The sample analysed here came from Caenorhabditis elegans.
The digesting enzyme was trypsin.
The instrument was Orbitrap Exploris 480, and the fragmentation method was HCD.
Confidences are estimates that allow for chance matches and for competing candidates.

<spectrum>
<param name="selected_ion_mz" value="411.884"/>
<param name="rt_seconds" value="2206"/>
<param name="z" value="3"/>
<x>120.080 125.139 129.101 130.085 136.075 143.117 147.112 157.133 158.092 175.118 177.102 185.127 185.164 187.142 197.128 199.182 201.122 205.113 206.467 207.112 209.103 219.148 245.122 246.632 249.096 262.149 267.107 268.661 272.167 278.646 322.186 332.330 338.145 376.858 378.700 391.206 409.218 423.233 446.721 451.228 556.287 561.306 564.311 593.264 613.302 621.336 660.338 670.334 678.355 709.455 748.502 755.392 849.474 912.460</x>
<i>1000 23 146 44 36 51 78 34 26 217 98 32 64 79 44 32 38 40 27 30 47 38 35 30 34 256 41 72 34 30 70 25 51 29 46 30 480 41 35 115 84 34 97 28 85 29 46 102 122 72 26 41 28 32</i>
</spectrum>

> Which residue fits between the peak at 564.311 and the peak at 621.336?
Peak-to-peak difference 57.025; matches glycine (G), residue mass 57.021.

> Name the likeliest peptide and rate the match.
LAHEIGGFFSR, near certain

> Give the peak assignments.
120.080: imm F
157.133: a2
158.092: y1-NH3
175.118: y1
185.127: b2
205.113: y3++
209.103: internal AH
245.122: y2-NH3
249.096: internal HE-H2O
262.149: y2
267.107: internal HE
278.646: y4++
322.186: b3
338.145: internal AHE
391.206: y3-H2O
409.218: y3
423.233: a4
451.228: b4
556.287: y4
564.311: b5
613.302: y5
621.336: b6
660.338: b7-H2O
670.334: y6
678.355: b7
912.460: y8

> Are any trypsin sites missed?
The peptide contains none.

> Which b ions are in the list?
b2, b3, b4, b5, b6 and b7.

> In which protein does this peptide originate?
Mitochondrial transcription termination factor family protein (mter-4, Q7YTL5), residues 179 to 189.